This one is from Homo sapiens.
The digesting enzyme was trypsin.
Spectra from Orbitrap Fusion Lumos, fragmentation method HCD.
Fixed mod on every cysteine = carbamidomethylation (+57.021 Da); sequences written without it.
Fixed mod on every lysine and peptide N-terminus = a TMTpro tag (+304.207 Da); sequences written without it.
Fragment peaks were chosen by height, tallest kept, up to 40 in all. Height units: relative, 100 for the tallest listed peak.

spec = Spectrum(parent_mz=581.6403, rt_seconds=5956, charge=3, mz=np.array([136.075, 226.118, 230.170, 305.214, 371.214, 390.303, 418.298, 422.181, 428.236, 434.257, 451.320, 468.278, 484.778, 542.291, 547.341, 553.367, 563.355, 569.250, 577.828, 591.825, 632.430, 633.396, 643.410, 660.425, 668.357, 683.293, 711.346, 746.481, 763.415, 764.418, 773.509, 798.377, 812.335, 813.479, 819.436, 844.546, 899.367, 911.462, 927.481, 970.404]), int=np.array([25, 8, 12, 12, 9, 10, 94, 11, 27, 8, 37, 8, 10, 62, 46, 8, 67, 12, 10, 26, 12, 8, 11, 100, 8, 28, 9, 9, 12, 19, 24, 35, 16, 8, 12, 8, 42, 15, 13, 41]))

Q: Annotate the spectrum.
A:
* 660.425 = b3
* 418.298 = b1
* 547.341 = b2
* 899.367 = y7
* 970.404 = y8
* 683.293 = y5
* 773.509 = b4
* 812.335 = y6
* 305.214 = tag ion
* 569.250 = y4
* 632.430 = a3
* 422.181 = y3
* 390.303 = a1
* 844.546 = b5

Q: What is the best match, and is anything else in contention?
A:
1) LELIASENFCSR - 99%

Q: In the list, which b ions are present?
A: b1, b2, b3, b4 and b5.

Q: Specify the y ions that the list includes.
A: y3, y4, y5, y6, y7 and y8.

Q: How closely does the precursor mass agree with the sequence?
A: The computed m/z is 581.6404; the error is therefore -0.2 ppm.